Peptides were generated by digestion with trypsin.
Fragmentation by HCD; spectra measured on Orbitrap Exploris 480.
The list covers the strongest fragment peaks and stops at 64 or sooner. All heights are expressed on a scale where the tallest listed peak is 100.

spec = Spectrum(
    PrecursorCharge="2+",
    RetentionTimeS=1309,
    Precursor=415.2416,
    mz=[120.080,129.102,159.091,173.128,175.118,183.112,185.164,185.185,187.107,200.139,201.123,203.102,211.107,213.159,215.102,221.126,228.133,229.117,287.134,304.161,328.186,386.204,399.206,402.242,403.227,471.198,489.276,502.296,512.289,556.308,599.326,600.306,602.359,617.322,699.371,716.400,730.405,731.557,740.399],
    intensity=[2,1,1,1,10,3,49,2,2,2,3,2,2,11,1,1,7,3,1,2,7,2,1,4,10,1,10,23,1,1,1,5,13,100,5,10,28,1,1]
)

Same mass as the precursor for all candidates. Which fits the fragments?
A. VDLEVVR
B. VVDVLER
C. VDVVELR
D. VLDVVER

VLDVVER, labeled D. Count the b and y ions that match: 6 for A, 3 for B, 3 for C and 8 for D.

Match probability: 99%
Assigned peaks:
m/z 617.322: y5
m/z 185.164: a2
m/z 730.405: y6
m/z 502.296: y4
m/z 213.159: b2
m/z 175.118: y1
m/z 403.227: y3
m/z 328.186: b3
m/z 229.117: int(LD)
m/z 201.123: int(LD-CO)
m/z 386.204: y3-NH3
m/z 187.107: int(DV-CO)
m/z 304.161: y2
m/z 215.102: int(DV)
m/z 287.134: y2-NH3